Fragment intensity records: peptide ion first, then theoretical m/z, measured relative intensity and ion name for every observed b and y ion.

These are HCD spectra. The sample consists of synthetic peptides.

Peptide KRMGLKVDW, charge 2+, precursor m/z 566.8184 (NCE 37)
m/z = 205.097 | int = 93 | ion = y1+,
m/z = 285.203 | int = 10 | ion = b2+,
m/z = 320.124 | int = 61 | ion = y2+,
m/z = 357.726 | int = 38 | ion = b6++,
m/z = 407.260 | int = 43 | ion = b7++,
m/z = 464.773 | int = 64 | ion = b8++,
m/z = 547.287 | int = 7 | ion = y4+,
m/z = 586.349 | int = 43 | ion = b5+,
m/z = 714.444 | int = 100 | ion = b6+,
m/z = 813.513 | int = 26 | ion = b7+,
m/z = 928.540 | int = 34 | ion = b8+

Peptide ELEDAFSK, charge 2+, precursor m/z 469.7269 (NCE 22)
m/z = 147.113 | int = 15 | ion = y1+,
m/z = 226.629 | int = 1 | ion = y4++,
m/z = 234.145 | int = 73 | ion = y2+,
m/z = 243.134 | int = 16 | ion = b2+,
m/z = 284.142 | int = 1 | ion = y5++,
m/z = 348.664 | int = 19 | ion = y6++,
m/z = 372.177 | int = 1 | ion = b3+,
m/z = 381.213 | int = 58 | ion = y3+,
m/z = 405.206 | int = 8 | ion = y7++,
m/z = 452.250 | int = 45 | ion = y4+,
m/z = 487.203 | int = 1 | ion = b4+,
m/z = 558.241 | int = 1 | ion = b5+,
m/z = 567.277 | int = 100 | ion = y5+,
m/z = 696.320 | int = 94 | ion = y6+,
m/z = 705.309 | int = 1 | ion = b6+,
m/z = 809.404 | int = 4 | ion = y7+

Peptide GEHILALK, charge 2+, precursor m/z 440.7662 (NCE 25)
m/z = 147.113 | int = 29 | ion = y1+,
m/z = 187.071 | int = 7 | ion = b2+,
m/z = 219.111 | int = 1 | ion = b4++,
m/z = 260.197 | int = 8 | ion = y2+,
m/z = 311.171 | int = 1 | ion = b6++,
m/z = 324.130 | int = 24 | ion = b3+,
m/z = 331.234 | int = 9 | ion = y3+,
m/z = 347.734 | int = 100 | ion = y6++,
m/z = 412.255 | int = 5 | ion = y7++,
m/z = 437.214 | int = 14 | ion = b4+,
m/z = 444.318 | int = 17 | ion = y4+,
m/z = 550.298 | int = 8 | ion = b5+,
m/z = 557.402 | int = 22 | ion = y5+,
m/z = 621.336 | int = 24 | ion = b6+,
m/z = 694.461 | int = 14 | ion = y6+,
m/z = 734.420 | int = 14 | ion = b7+

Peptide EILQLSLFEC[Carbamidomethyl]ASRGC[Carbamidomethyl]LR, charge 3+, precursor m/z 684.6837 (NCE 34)
m/z = 175.119 | int = 29 | ion = y1+,
m/z = 243.134 | int = 28 | ion = b2+,
m/z = 288.203 | int = 6 | ion = y2+,
m/z = 356.218 | int = 6 | ion = b3+,
m/z = 490.232 | int = 7 | ion = y8++,
m/z = 505.255 | int = 5 | ion = y4+,
m/z = 554.753 | int = 4 | ion = y9++,
m/z = 628.287 | int = 20 | ion = y10++,
m/z = 728.345 | int = 80 | ion = y12++,
m/z = 784.887 | int = 100 | ion = y13++,
m/z = 848.917 | int = 58 | ion = y14++,
m/z = 905.459 | int = 62 | ion = y15++

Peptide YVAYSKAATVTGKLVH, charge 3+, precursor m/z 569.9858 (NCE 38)
m/z = 156.077 | int = 100 | ion = y1+,
m/z = 255.145 | int = 27 | ion = y2+,
m/z = 263.139 | int = 42 | ion = b2+,
m/z = 277.176 | int = 2 | ion = y5++,
m/z = 327.700 | int = 5 | ion = y6++,
m/z = 334.176 | int = 13 | ion = b3+,
m/z = 368.229 | int = 13 | ion = y3+,
m/z = 377.235 | int = 1 | ion = y7++,
m/z = 427.758 | int = 1 | ion = y8++,
m/z = 463.277 | int = 1 | ion = y9++,
m/z = 496.324 | int = 4 | ion = y4+,
m/z = 498.795 | int = 2 | ion = y10++,
m/z = 553.346 | int = 12 | ion = y5+,
m/z = 562.843 | int = 7 | ion = y11++,
m/z = 606.359 | int = 7 | ion = y12++,
m/z = 654.393 | int = 21 | ion = y6+,
m/z = 687.891 | int = 3 | ion = y13++,
m/z = 723.409 | int = 6 | ion = y14++,
m/z = 753.462 | int = 7 | ion = y7+,
m/z = 772.943 | int = 1 | ion = y15++,
m/z = 783.404 | int = 2 | ion = b7+,
m/z = 854.509 | int = 9 | ion = y8+,
m/z = 925.547 | int = 11 | ion = y9+,
m/z = 955.488 | int = 1 | ion = b9+,
m/z = 996.584 | int = 12 | ion = y10+,
m/z = 1124.679 | int = 2 | ion = y11+,
m/z = 1211.711 | int = 2 | ion = y12+

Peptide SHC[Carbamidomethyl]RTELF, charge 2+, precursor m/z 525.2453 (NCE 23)
m/z = 166.086 | int = 13 | ion = y1+,
m/z = 225.098 | int = 67 | ion = b2+,
m/z = 279.170 | int = 10 | ion = y2+,
m/z = 385.129 | int = 3 | ion = b3+,
m/z = 386.164 | int = 35 | ion = b6++,
m/z = 408.213 | int = 2 | ion = y3+,
m/z = 442.706 | int = 100 | ion = b7++,
m/z = 481.729 | int = 41 | ion = y7++,
m/z = 665.362 | int = 6 | ion = y5+,
m/z = 771.320 | int = 17 | ion = b6+,
m/z = 825.392 | int = 81 | ion = y6+,
m/z = 884.404 | int = 9 | ion = b7+,
m/z = 962.451 | int = 3 | ion = y7+

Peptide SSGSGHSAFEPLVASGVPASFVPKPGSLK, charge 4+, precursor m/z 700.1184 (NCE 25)
m/z = 147.113 | int = 2 | ion = y1+,
m/z = 260.197 | int = 1 | ion = y2+,
m/z = 363.729 | int = 2 | ion = y7++,
m/z = 409.675 | int = 1 | ion = b9++,
m/z = 413.263 | int = 1 | ion = y8++,
m/z = 474.196 | int = 7 | ion = b10++,
m/z = 501.303 | int = 5 | ion = y5+,
m/z = 513.205 | int = 1 | ion = b6+,
m/z = 522.723 | int = 68 | ion = b11++,
m/z = 530.313 | int = 2 | ion = y10++,
m/z = 547.651 | int = 2 | ion = y17+++,
m/z = 579.265 | int = 51 | ion = b12++,
m/z = 614.358 | int = 100 | ion = y12++,
m/z = 617.696 | int = 37 | ion = y19+++,
m/z = 628.799 | int = 50 | ion = b13++,
m/z = 663.893 | int = 11 | ion = y13++,
m/z = 671.274 | int = 4 | ion = b8+,
m/z = 692.403 | int = 43 | ion = y14++,
m/z = 707.833 | int = 8 | ion = b15++,
m/z = 726.451 | int = 17 | ion = y7+,
m/z = 735.919 | int = 64 | ion = y15++,
m/z = 762.423 | int = 6 | ion = y23+++,
m/z = 771.438 | int = 93 | ion = y16++,
m/z = 785.878 | int = 1 | ion = b17++,
m/z = 818.343 | int = 8 | ion = b9+,
m/z = 820.972 | int = 33 | ion = y17++,
m/z = 825.519 | int = 3 | ion = y8+,
m/z = 877.514 | int = 5 | ion = y18++,
m/z = 926.041 | int = 7 | ion = y19++,
m/z = 947.385 | int = 35 | ion = b10+,
m/z = 972.588 | int = 2 | ion = y9+,
m/z = 1059.620 | int = 2 | ion = y10+,
m/z = 1157.522 | int = 20 | ion = b12+,
m/z = 1227.710 | int = 15 | ion = y12+,
m/z = 1256.591 | int = 2 | ion = b13+

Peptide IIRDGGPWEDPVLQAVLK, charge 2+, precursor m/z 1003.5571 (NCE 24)
m/z = 147.113 | int = 10 | ion = y1+,
m/z = 260.197 | int = 18 | ion = y2+,
m/z = 359.265 | int = 10 | ion = y3+,
m/z = 430.302 | int = 10 | ion = y4+,
m/z = 498.303 | int = 13 | ion = b4+,
m/z = 558.361 | int = 9 | ion = y5+,
m/z = 788.910 | int = 11 | ion = b14++,
m/z = 824.428 | int = 61 | ion = b15++,
m/z = 867.566 | int = 77 | ion = y8+,
m/z = 873.962 | int = 49 | ion = b16++,
m/z = 890.473 | int = 7 | ion = y16++,
m/z = 930.504 | int = 27 | ion = b17++,
m/z = 1024.521 | int = 12 | ion = b9+,
m/z = 1139.548 | int = 100 | ion = b10+,
m/z = 1335.669 | int = 13 | ion = b12+,
m/z = 1448.753 | int = 14 | ion = b13+,
m/z = 1508.811 | int = 20 | ion = y14+,
m/z = 1576.812 | int = 11 | ion = b14+,
m/z = 1623.838 | int = 9 | ion = y15+,
m/z = 1647.849 | int = 11 | ion = b15+,
m/z = 1746.917 | int = 18 | ion = b16+,
m/z = 1860.001 | int = 6 | ion = b17+

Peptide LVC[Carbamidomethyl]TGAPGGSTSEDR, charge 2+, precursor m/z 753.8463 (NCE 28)
m/z = 175.119 | int = 4 | ion = y1+,
m/z = 213.160 | int = 8 | ion = b2+,
m/z = 290.146 | int = 2 | ion = y2+,
m/z = 373.190 | int = 9 | ion = b3+,
m/z = 453.202 | int = 6 | ion = y9++,
m/z = 474.238 | int = 1 | ion = b4+,
m/z = 531.260 | int = 1 | ion = b5+,
m/z = 602.297 | int = 10 | ion = b6+,
m/z = 647.770 | int = 17 | ion = y13++,
m/z = 697.304 | int = 2 | ion = y14++,
m/z = 808.343 | int = 3 | ion = y8+,
m/z = 905.396 | int = 100 | ion = y9+,
m/z = 976.433 | int = 8 | ion = y10+,
m/z = 1033.454 | int = 24 | ion = y11+,
m/z = 1134.502 | int = 16 | ion = y12+,
m/z = 1294.533 | int = 11 | ion = y13+

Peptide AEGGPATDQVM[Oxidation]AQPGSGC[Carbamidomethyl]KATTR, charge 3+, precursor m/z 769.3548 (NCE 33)
m/z = 201.087 | int = 19 | ion = b2+,
m/z = 483.220 | int = 7 | ion = b6+,
m/z = 517.756 | int = 60 | ion = y10++,
m/z = 576.346 | int = 8 | ion = y5+,
m/z = 581.785 | int = 10 | ion = y11++,
m/z = 740.356 | int = 11 | ion = y14++,
m/z = 861.898 | int = 24 | ion = y16++,
m/z = 880.431 | int = 13 | ion = y8+,
m/z = 912.422 | int = 18 | ion = y17++,
m/z = 996.467 | int = 15 | ion = y19++,
m/z = 1034.505 | int = 100 | ion = y10+,
m/z = 1053.489 | int = 22 | ion = y21++,
m/z = 1162.563 | int = 14 | ion = y11+,
m/z = 1233.600 | int = 14 | ion = y12+

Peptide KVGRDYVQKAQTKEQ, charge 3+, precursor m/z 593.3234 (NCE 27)
m/z = 147.076 | int = 72 | ion = y1+,
m/z = 276.119 | int = 14 | ion = y2+,
m/z = 404.214 | int = 9 | ion = y3+,
m/z = 409.730 | int = 15 | ion = b7++,
m/z = 416.730 | int = 18 | ion = y7++,
m/z = 473.759 | int = 39 | ion = b8++,
m/z = 480.759 | int = 12 | ion = y8++,
m/z = 505.262 | int = 28 | ion = y4+,
m/z = 537.806 | int = 69 | ion = b9++,
m/z = 556.320 | int = 24 | ion = b5+,
m/z = 573.325 | int = 66 | ion = b10++,
m/z = 611.825 | int = 22 | ion = y10++,
m/z = 633.320 | int = 31 | ion = y5+,
m/z = 637.354 | int = 31 | ion = b11++,
m/z = 687.878 | int = 22 | ion = b12++,
m/z = 704.357 | int = 65 | ion = y6+,
m/z = 751.926 | int = 67 | ion = b13++,
m/z = 775.900 | int = 41 | ion = y13++,
m/z = 816.447 | int = 100 | ion = b14++,
m/z = 818.452 | int = 22 | ion = b7+,
m/z = 825.434 | int = 37 | ion = y14++,
m/z = 832.452 | int = 29 | ion = y7+,
m/z = 946.510 | int = 47 | ion = b8+,
m/z = 1074.605 | int = 9 | ion = b9+

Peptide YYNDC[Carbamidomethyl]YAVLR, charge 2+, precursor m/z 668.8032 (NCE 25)
m/z = 175.119 | int = 11 | ion = y1+,
m/z = 288.203 | int = 20 | ion = y2+,
m/z = 327.134 | int = 36 | ion = b2+,
m/z = 387.271 | int = 14 | ion = y3+,
m/z = 391.205 | int = 1 | ion = y6++,
m/z = 441.177 | int = 8 | ion = b3+,
m/z = 448.718 | int = 1 | ion = y7++,
m/z = 458.309 | int = 19 | ion = y4+,
m/z = 505.740 | int = 9 | ion = y8++,
m/z = 556.204 | int = 9 | ion = b4+,
m/z = 587.271 | int = 15 | ion = y9++,
m/z = 621.372 | int = 20 | ion = y5+,
m/z = 716.234 | int = 2 | ion = b5+,
m/z = 781.403 | int = 24 | ion = y6+,
m/z = 879.298 | int = 1 | ion = b6+,
m/z = 896.429 | int = 30 | ion = y7+,
m/z = 950.335 | int = 1 | ion = b7+,
m/z = 1010.472 | int = 100 | ion = y8+,
m/z = 1049.403 | int = 1 | ion = b8+,
m/z = 1162.487 | int = 1 | ion = b9+,
m/z = 1173.536 | int = 11 | ion = y9+

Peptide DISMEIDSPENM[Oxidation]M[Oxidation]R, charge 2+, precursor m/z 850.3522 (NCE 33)
m/z = 175.119 | int = 13 | ion = y1+,
m/z = 229.118 | int = 69 | ion = b2+,
m/z = 316.150 | int = 97 | ion = b3+,
m/z = 322.154 | int = 8 | ion = y2+,
m/z = 447.191 | int = 17 | ion = b4+,
m/z = 448.684 | int = 4 | ion = y7++,
m/z = 469.190 | int = 9 | ion = y3+,
m/z = 562.739 | int = 2 | ion = y9++,
m/z = 576.233 | int = 53 | ion = b5+,
m/z = 583.233 | int = 17 | ion = y4+,
m/z = 689.317 | int = 6 | ion = b6+,
m/z = 712.275 | int = 5 | ion = y5+,
m/z = 809.328 | int = 79 | ion = y6+,
m/z = 891.376 | int = 2 | ion = b8+,
m/z = 896.360 | int = 74 | ion = y7+,
m/z = 1011.387 | int = 100 | ion = y8+,
m/z = 1124.471 | int = 45 | ion = y9+,
m/z = 1253.514 | int = 26 | ion = y10+,
m/z = 1384.554 | int = 4 | ion = y11+,
m/z = 1471.586 | int = 5 | ion = y12+